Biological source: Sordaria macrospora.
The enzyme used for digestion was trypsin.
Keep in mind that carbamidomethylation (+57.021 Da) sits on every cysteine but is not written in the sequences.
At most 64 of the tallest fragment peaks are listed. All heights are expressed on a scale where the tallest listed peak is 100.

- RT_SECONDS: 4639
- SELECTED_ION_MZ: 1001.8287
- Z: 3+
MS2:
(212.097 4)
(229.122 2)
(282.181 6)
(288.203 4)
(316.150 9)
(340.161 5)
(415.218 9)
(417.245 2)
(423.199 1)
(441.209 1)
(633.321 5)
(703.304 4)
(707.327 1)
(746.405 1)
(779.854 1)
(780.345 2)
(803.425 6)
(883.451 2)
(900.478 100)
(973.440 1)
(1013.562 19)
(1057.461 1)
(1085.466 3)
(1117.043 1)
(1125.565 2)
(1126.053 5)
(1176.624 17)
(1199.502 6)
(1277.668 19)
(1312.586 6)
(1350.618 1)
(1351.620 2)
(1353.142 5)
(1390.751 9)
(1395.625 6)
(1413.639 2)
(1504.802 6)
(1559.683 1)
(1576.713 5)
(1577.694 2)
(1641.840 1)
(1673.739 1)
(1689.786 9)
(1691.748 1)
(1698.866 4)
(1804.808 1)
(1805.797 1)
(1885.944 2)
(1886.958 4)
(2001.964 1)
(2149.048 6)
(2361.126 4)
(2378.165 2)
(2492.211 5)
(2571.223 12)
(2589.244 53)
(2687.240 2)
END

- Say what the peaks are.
  288.203: y_2 +IR, 417.245: y_3 +E, 633.321: y_5 +SE, 746.405: y_6 +L, 803.425: y_7 +G, 900.478: y_8 +P, 1013.562: y_9 +L, 1176.624: y_10 +Y, 1277.668: y_11 +T, 1390.751: y_12 +L, 1504.802: y_13 +N, 1641.840: y_14 +H, 1698.866: y_15 +G, 1886.958: y_17 +ST, 2001.964: y_18 +D, 2149.048: y_19 +F, 1125.565: y_20^2 +T, 2378.165: y_21 +Q, 2492.211: y_22 +N, 2589.244: y_23 +P, 415.218: b_4, 883.451: y_8-NH3, 1117.043: y_20-NH3^2, 2361.126: y_21-NH3, 2571.223: y_23-H2O, 2687.240: y_24-NH3, 282.181: b_3-H2O, 316.150: internal SLD, 340.161: internal PNQ, 441.209: internal PNQT, 703.304: internal PNQTFD

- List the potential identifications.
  {"VSLDPNQTFDSTGHNLTYLPGLSEEIR": 0.99}

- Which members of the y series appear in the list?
  y2, y3, y5, y6, y7, y8, y9, y10, y11, y12, y13, y14, y15, y17, y18, y19, y20, y21, y22 and y23.

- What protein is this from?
  U-box domain-containing protein (SMACR_04077, A0A8S8ZK50), residues 145 to 171.